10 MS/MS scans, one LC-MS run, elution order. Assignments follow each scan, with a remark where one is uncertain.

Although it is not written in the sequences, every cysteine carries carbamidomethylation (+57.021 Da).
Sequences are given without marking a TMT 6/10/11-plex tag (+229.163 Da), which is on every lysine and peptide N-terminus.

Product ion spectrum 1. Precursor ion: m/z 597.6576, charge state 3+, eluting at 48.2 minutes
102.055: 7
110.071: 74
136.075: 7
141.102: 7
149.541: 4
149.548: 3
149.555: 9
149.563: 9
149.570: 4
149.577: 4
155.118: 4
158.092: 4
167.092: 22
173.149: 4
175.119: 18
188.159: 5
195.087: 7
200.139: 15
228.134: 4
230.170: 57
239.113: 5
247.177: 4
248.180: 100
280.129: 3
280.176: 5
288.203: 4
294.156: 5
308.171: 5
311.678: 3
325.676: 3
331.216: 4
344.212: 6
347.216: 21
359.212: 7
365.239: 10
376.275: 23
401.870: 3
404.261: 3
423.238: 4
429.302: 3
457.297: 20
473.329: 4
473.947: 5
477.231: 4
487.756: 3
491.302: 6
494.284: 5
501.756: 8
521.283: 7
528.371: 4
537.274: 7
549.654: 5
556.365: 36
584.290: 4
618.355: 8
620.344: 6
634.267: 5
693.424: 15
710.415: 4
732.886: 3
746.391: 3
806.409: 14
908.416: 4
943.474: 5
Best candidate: RTEEGAEAVATLASR picked at isotope +1 (30%)
Labelled peaks: y1 (175.119), y6 (618.355), y7++ (359.212), b7++ (501.756), b8++ (537.274), y1-NH3 (158.092), immonium E (102.055), intact tag (230.170)

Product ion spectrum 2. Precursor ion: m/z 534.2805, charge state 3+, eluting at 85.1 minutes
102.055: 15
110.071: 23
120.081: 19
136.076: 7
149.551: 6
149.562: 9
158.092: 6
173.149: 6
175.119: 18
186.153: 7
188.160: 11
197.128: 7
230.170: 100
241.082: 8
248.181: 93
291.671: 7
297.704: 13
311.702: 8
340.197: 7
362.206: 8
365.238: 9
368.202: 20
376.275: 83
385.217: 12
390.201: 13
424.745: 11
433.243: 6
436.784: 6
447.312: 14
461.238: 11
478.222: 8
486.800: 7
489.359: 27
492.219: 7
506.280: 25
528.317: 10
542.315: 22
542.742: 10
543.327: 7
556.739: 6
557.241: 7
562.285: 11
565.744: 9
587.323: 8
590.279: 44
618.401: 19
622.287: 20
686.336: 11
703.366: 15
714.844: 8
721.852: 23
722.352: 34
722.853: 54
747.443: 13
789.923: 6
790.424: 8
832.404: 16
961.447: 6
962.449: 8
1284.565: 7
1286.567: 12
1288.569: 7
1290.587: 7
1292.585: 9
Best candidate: CAELEEELK, carrying a sodium ion in place of a proton (+21.982 Da) at an undetermined site (90%)
Labelled peaks: y1 (376.275), y2 (489.359), y3 (618.401), y4++ (385.217), y6++ (506.280), b1 (390.201), b2 (461.238), b3 (590.279), b4 (703.366), b5 (832.404), a1 (362.206), a2 (433.243), a3 (562.285), immonium E (102.055), intact tag (230.170)

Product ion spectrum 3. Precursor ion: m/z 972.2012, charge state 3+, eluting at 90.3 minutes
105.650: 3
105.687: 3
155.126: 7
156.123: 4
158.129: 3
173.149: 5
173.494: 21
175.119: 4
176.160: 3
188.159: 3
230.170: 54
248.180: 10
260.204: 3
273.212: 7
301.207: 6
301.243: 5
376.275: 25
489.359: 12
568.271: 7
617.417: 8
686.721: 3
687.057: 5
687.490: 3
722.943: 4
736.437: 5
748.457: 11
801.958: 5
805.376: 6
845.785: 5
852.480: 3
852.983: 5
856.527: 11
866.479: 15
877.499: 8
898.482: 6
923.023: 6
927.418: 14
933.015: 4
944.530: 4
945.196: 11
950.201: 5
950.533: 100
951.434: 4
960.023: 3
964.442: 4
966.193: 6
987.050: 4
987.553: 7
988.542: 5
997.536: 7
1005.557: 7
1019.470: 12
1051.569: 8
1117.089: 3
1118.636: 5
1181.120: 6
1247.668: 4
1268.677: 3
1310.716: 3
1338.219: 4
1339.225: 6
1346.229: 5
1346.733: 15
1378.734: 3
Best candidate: AM(+15.99)KDEEKMEIQEMQLK picked at isotope +1 (50%); AM(+15.99)KDEEKMELQEMQLK picked at isotope +1 (50%)
Labelled peaks (best match): y1 (376.275), y2 (489.359), y3 (617.417), y4 (748.457), y5 (877.499), y6 (1005.557), y7 (1118.636), y9 (1378.734), y11++ (933.015), y12++ (997.536), b1 (301.207), b9++ (898.482), y6-H2O (987.553), b4-CH4SO (856.527), a1 (273.212), precursor-CH4SO+++ (950.533), precursor-NH3+++ (966.193), intact tag (230.170)

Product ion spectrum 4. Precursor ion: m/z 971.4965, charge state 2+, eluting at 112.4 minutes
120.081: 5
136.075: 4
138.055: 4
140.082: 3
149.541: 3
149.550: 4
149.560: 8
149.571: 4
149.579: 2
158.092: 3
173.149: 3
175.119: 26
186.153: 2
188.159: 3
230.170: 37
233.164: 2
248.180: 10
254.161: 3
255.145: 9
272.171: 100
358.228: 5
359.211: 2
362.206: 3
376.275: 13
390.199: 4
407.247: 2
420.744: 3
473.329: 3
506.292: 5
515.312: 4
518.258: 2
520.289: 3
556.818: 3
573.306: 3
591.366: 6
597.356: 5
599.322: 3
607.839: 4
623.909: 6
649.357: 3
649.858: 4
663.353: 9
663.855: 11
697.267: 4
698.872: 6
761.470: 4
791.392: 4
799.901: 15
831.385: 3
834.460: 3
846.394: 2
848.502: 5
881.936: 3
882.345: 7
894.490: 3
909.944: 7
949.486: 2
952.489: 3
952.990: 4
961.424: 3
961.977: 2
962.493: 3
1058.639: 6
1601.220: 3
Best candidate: QCVNDDVMMIEK picked at isotope +2 (35%)
Labelled peaks: y1 (376.275), b1 (358.228), b2 (518.258), b5 (846.394), b6 (961.424), b3-H2O (599.322), precursor-NH3++ (961.977), intact tag (230.170)

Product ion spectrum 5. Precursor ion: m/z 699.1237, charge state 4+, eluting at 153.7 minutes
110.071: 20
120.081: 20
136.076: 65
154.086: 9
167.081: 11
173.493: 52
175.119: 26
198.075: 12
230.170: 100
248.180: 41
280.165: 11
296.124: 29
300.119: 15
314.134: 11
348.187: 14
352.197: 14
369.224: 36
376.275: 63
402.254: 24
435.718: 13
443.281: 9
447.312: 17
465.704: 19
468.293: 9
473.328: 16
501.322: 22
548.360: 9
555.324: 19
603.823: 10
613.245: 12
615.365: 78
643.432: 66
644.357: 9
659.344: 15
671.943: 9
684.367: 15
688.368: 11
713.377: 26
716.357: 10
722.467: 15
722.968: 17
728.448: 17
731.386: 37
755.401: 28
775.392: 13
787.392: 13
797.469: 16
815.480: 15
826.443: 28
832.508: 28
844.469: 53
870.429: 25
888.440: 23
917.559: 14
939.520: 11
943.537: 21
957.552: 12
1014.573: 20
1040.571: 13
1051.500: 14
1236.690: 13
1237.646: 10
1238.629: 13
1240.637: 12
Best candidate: TAVNISQPSEPSDPVTIAAESVPPR picked at isotope +2 (99%)
Molecular formula: C118[13C]4H200N31[15N]O42; Calculated mass: 2790.4602 Da; Stretches of unproven order: T1-A2, P8-D13, P14-V15
Labelled peaks: y1 (175.119), y3 (369.224), y4 (468.293), y5 (555.324), y6 (684.367), y7 (755.401), y8 (826.443), y9 (939.520), y10 (1040.571), y12 (1236.690), b2 (402.254), b3 (501.322), b4 (615.365), b5 (728.448), b6 (815.480), b7 (943.537), y3-NH3 (352.197), b6-H2O (797.469), a3 (473.328), internal PSE-H2O (296.124), internal PSD (300.119), internal PSE (314.134), internal PSEPSD (613.245), intact tag (230.170)

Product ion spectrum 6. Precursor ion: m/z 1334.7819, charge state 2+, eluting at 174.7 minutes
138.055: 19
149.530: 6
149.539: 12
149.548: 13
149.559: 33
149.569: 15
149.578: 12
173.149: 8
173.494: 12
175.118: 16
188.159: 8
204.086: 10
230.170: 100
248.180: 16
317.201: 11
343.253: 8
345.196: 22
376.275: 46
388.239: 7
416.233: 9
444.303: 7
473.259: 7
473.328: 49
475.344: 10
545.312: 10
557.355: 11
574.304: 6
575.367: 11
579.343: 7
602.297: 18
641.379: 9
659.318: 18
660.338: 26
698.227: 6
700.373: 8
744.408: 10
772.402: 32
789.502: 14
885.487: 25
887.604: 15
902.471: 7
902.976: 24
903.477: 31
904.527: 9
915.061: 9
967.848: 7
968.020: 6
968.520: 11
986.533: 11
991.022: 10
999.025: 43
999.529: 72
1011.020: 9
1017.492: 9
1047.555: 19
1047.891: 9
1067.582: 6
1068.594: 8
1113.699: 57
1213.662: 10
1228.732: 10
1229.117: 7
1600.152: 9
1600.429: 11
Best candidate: DAGEGLLTVQILDPEGKPK picked at isotope +1 (99%)
Molecular formula: C111[13C]12H206N25[15N]3O36; Calculated mass: 2666.5463 Da; Stretches of unproven order: V9-Q10, P14-E15, G16-K17
Labelled peaks: y1 (376.275), y2 (473.328), y4 (887.604), y6 (1113.699), y7 (1228.732), b1 (345.196), b2 (416.233), b3 (473.259), b4 (602.297), b5 (659.318), b6 (772.402), b7 (885.487), b8 (986.533), b10 (1213.662), b8-H2O (968.520), b9-H2O (1067.582), a1 (317.201), a2 (388.239), a4 (574.304), a6 (744.408), internal PEGK (641.379), intact tag (230.170), b9-H2O isotope (1068.594)

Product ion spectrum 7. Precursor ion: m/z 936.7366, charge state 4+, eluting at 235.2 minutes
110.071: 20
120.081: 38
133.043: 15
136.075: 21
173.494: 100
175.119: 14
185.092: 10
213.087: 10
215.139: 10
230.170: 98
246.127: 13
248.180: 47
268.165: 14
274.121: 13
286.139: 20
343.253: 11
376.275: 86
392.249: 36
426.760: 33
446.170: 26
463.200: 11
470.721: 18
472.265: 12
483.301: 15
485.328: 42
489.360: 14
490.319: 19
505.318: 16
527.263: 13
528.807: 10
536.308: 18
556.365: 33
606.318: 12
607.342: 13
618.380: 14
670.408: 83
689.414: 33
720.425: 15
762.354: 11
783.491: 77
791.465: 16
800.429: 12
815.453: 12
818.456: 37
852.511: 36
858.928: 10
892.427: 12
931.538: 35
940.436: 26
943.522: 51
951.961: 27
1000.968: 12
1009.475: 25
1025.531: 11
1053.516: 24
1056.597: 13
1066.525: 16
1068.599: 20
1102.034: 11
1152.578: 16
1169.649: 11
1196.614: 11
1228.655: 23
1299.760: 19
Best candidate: AAIANLCIGDVITAIDGENTSNMTHLEAQNK picked at isotope +1 (99%)
Molecular formula: C152[13C]8H266N42[15N]2O54S2; Calculated mass: 3741.9072 Da; Stretches of unproven order: A1-I3, G9-D10, V11-I15, G17-E18, N19-M23
Labelled peaks: y1 (376.275), y2 (490.319), y3 (618.380), y4 (689.414), y5 (818.456), y6 (931.538), y7 (1068.599), y8 (1169.649), y13++ (858.928), y15++ (951.961), y16++ (1009.475), b3 (485.328), b4 (556.365), b5 (670.408), b6 (783.491), b7 (943.522), b8 (1056.597), b10 (1228.655), y16-NH3++ (1000.968), internal IT (215.139), internal LC-CO (246.127), internal LC (274.121), internal IGD (286.139), internal CIGD (446.170), immonium H (110.071), immonium C(cam) (133.043), intact tag (230.170)

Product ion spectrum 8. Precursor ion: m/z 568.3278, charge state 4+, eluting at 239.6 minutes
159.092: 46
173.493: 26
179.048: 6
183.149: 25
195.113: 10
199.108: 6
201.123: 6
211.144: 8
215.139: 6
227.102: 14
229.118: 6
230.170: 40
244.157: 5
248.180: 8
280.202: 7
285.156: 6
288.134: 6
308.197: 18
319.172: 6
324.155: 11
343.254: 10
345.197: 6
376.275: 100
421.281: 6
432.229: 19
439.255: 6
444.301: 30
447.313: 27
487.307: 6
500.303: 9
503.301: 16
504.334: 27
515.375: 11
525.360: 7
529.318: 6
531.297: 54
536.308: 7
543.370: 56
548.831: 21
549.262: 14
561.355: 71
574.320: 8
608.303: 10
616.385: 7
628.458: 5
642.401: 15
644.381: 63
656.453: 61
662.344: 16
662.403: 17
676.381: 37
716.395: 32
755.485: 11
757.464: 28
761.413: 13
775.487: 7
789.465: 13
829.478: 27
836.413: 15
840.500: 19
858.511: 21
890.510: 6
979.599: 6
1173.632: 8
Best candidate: DSVLLTWEPPIIDGGAK picked at isotope +1 (99%)
Molecular formula: C99[13C]8H171N21[15N]2O30; Calculated mass: 2268.2771 Da; Stretches of unproven order: W7-E8, P10-I11
Labelled peaks: y1 (376.275), y2 (447.313), y3 (504.334), y4 (561.355), y5 (676.381), y6 (789.465), y8++ (500.303), y9++ (548.831), b1 (345.197), b2 (432.229), b3 (531.297), b4 (644.381), b5 (757.464), b6 (858.511), b8 (1173.632), y3-NH3 (487.307), y3-NH3++ (244.157), b6-H2O (840.500), a3 (503.301), a4 (616.385), internal PI-CO (183.149), internal PP (195.113), internal EP-CO (199.108), internal ID-CO (201.123), internal PI (211.144), internal LT (215.139), internal EP (227.102), internal ID (229.118), internal TW (288.134), internal PPI (308.197), internal EPP (324.155), internal PPII (421.281), internal PIID (439.255), internal PPIID (536.308), immonium W (159.092), intact tag (230.170)

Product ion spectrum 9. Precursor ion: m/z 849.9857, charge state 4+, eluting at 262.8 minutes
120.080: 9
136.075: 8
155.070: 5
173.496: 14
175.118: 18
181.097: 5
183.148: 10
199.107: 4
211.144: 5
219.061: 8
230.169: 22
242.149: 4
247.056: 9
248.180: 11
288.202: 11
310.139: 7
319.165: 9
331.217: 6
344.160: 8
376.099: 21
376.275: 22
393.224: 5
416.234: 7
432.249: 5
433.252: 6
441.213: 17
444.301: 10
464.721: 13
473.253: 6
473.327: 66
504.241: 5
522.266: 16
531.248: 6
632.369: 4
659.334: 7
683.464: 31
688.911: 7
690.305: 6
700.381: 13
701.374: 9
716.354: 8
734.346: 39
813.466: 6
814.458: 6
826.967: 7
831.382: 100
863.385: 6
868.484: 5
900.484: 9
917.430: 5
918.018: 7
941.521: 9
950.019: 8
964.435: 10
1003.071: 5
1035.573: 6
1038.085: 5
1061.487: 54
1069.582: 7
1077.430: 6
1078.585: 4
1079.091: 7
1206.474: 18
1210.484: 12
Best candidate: TIPYSDKLFEM(+15.99)VLGSPPYTVPLPK picked at isotope +1 (90%)
Molecular formula: C152[13C]12H258N29[15N]3O42S; Calculated mass: 3394.9071 Da; Stretches of unproven order: P3-K7, F9-E10, L13-S15, P16-V20, P21-L22
Labelled peaks: y1 (376.275), y2 (473.327), y4 (683.464), b1 (331.217), b2 (444.301), b7++ (632.369), b8++ (688.911), b10++ (826.967), b11++ (900.484), b12++ (950.019), b15++ (1078.585), b15-H2O++ (1069.582), immonium F (120.080), immonium Y (136.075), intact tag (230.169), b15++ isotope (1079.091)

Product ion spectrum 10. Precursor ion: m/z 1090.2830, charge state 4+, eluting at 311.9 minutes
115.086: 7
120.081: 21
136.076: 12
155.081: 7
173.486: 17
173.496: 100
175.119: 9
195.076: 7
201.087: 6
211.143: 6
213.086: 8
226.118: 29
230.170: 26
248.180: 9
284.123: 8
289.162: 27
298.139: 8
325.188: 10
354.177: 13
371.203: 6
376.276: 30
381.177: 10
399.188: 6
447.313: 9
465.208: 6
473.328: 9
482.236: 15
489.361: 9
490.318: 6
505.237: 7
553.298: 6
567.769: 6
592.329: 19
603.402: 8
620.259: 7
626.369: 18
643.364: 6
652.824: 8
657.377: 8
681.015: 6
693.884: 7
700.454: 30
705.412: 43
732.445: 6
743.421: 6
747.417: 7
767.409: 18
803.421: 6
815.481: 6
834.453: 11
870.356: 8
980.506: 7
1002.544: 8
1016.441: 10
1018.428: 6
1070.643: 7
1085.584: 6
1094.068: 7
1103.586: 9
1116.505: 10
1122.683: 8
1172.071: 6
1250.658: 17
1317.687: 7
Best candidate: SFQLPAETFPQQQPQVIDVDEVEETGVVFSYN(+0.98)TDNR picked at isotope +1 (80%); SFQLPAETFPQQQPQVIDVDEVEETGVVFSYNTDNR picked at isotope +2 (10%)
Labelled peaks (best match): y1 (175.119), y2 (289.162), y4 (505.237), y5 (620.259), y7 (870.356), b3 (592.329), b4 (705.412), b7 (1002.544), b8 (1103.586), b9 (1250.658), b8-H2O (1085.584), internal PAE (298.139), internal PQV (325.188), internal PQQ (354.177), internal PAET (399.188), internal PQQQ (482.236), internal PQVID (553.298), immonium F (120.081), immonium Y (136.076), intact tag (230.170)

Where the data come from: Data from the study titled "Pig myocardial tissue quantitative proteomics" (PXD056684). Sample organism: Sus scrofa domesticus. Recorded for this sample: strain: Large White; material: myocardial tissue. Protease used: trypsin. These are HCD spectra acquired on Orbitrap Fusion.